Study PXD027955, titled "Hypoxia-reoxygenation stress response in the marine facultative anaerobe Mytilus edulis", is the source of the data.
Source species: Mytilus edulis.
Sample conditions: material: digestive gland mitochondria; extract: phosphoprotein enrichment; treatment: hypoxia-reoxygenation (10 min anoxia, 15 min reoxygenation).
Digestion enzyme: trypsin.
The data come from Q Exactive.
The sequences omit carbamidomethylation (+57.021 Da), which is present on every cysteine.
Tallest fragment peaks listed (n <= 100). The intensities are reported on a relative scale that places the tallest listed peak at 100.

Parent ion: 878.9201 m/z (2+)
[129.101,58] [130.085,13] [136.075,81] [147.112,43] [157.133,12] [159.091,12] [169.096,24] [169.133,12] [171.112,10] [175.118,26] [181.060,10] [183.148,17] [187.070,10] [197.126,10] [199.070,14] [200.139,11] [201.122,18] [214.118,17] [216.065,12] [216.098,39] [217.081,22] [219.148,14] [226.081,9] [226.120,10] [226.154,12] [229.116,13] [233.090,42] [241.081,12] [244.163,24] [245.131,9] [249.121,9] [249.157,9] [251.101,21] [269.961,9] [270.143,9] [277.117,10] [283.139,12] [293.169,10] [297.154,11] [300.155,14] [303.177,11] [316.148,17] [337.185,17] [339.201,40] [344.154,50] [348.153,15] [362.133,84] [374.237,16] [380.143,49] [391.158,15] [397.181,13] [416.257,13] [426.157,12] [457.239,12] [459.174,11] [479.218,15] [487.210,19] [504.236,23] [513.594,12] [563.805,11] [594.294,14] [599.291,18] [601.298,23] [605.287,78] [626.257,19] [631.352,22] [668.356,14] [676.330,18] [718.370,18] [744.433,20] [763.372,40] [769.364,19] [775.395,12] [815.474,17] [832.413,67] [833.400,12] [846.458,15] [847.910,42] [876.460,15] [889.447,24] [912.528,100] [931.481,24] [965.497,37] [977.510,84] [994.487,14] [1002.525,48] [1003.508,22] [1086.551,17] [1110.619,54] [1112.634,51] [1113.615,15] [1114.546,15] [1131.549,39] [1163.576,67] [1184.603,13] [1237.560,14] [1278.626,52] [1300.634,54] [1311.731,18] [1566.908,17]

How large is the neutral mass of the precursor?
Multiplying (m/z − 1.00728) by 2 gives a neutral mass of 1755.826 Da.

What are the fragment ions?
{"y1+ +K": 147.11, "y4+ +NNE": 504.24, "y5+ +T": 605.29, "y6+ +I": 718.37, "y7+ +N": 832.41, "y8+ +V": 931.48, "y9+ +A": 1002.53, "y10+ +E": 1131.55, "y11+ +F": 1278.63, "b2+ +YS": 251.10, "b3+ +E": 380.14, "y1-H2O+": 129.10, "y1-NH3+": 130.09, "y4-NH3+": 487.21, "y8-H2O++": 457.24, "b2-H2O+": 233.09, "b3-H2O+": 362.13, "internal EAV": 300.16, "internal SEV": 316.15, "internal FEA": 348.15, "immonium Y": 136.08}

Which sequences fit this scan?
YSEVFEAVNITNNEK
Probability: 99%